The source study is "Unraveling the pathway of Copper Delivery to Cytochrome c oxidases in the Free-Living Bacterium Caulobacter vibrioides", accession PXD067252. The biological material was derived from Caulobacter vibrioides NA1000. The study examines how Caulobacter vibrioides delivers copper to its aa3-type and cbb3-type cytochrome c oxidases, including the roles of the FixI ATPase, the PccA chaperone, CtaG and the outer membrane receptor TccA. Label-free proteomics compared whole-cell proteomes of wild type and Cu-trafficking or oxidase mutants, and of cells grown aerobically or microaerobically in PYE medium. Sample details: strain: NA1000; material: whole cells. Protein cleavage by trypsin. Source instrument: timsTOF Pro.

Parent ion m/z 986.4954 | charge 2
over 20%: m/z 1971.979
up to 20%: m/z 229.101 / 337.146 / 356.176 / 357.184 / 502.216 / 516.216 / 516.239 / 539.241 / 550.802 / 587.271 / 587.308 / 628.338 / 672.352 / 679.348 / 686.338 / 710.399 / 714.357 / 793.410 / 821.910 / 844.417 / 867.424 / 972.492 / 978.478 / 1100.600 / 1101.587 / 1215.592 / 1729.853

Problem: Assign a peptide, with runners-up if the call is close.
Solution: LESGEVAADKFDFQFLR [secure, 99%]

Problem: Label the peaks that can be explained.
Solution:
  710.40 y5
  972.49 y7
  1100.60 y8
  550.80 y8(2+)
  1215.59 y9
  679.35 y11(2+)
  793.41 y13(2+)
  821.91 y14(2+)
  1729.85 y15
  516.24 b5
  686.34 b7
  1971.98 parent

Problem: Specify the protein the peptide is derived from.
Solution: Conserved hypothetical membrane protein (CCNA_03532, A0A0H3CDJ6), residues 390 to 406.

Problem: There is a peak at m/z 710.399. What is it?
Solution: That peak, m/z 710.399, is y5: the last 5 residues (FQFLR), charge 1+.

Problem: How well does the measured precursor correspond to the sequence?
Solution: Since the calculated m/z is 986.4942, the error works out to +1.2 ppm.

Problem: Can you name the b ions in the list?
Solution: b5 and b7.